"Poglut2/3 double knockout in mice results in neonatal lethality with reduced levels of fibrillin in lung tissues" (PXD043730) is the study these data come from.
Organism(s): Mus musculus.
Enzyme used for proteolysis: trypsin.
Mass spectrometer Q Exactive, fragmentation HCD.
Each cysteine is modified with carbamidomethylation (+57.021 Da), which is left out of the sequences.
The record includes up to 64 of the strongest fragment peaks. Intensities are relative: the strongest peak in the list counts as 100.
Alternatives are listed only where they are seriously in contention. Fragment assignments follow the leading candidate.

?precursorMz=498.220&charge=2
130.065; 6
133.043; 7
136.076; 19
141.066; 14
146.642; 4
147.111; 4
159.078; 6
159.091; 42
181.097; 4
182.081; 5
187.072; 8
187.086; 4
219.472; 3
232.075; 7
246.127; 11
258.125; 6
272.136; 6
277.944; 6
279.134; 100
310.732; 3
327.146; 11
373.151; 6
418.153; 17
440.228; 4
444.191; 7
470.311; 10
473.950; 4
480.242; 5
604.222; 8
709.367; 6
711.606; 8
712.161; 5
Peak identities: 182.081 y1 +Y; 279.134 y2 +P; 187.072 b2 +GE; 373.151 b3 +W; 444.191 b4 +A; 604.222 b5 +C; 159.078 a2; 232.075 internal-AC; 258.125 internal-WA; 418.153 internal-WAC; 133.043 imm. C(cam); 136.076 imm. Y; 159.091 imm. W
Interpretation: GEWACIPY, probability 99%
Modifications: only the fixed ones
Molecular formula: C46H62N10O13S
Calculated mass: 994.4219 Da
Share of listed intensity explained: 67%
Bonds covered: 6 of 7
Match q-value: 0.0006
Taxon: Mus musculus
Peptide ends: one end was not made by the enzyme
Stretches of unproven order: G1-E2